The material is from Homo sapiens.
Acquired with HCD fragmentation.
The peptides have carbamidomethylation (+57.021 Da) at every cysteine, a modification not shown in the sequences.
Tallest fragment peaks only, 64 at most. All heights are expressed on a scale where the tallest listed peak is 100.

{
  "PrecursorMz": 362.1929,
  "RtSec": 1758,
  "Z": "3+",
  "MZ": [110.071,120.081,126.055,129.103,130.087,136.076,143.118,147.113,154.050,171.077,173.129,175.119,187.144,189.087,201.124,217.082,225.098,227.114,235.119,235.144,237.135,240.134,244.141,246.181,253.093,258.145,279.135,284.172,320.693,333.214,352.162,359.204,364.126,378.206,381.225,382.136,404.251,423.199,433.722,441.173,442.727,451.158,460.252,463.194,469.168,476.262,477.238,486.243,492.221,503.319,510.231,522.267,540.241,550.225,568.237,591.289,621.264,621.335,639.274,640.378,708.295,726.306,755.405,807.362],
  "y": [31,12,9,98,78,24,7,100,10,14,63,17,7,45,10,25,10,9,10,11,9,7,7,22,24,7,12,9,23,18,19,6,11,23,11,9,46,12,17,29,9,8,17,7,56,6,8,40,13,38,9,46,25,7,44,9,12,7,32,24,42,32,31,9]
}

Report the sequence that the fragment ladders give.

The neutral mass calculated from the precursor m/z 362.1929 and charge 3+ is 1083.557 Da.

y-ion series, C-terminus onward, starting at 19.018 (water plus a proton):
y1 147.113: +128.095 = K
y2 246.181: +99.068 = V
y3 333.214: +87.033 = S
y4 404.251: +71.037 = A
y5 503.319: +99.068 = V
y6 640.378: +137.059 = H
y7 755.405: +115.027 = D
The last y ion falls 329.16 short of MH+, which corresponds to a gap, left open

The steps fix [329.16 Da]DHVASVK, where a mass stands for residues that they leave open.

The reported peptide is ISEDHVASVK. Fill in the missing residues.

ISE weighs 329.159, for the gap of 329.16.
Peptide mass: 1083.556 Da (calculated).

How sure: almost certain, 99%
Ions assigned: 110.071 imm H | 129.103 y_1-H2O | 130.087 y_1-NH3 | 147.113 y_1 | 173.129 a_2 | 189.087 internal SE-CO | 201.124 b_2 | 217.082 internal SE | 225.098 internal DH-CO | 237.135 internal HV | 240.134 internal VAS-H2O | 246.181 y_2 | 253.093 internal DH | 258.145 internal VAS | 320.693 y_6^2 | 333.214 y_3 | 352.162 internal DHV | 364.126 internal EDH-H2O | 378.206 y_7^2 | 382.136 internal EDH | 404.251 y_4 | 423.199 internal DHVA | 433.722 y_8-H2O^2 | 442.727 y_8^2 | 469.168 internal SEDH | 477.238 y_9-H2O^2 | 486.243 y_9^2 | 503.319 y_5 | 640.378 y_6 | 755.405 y_7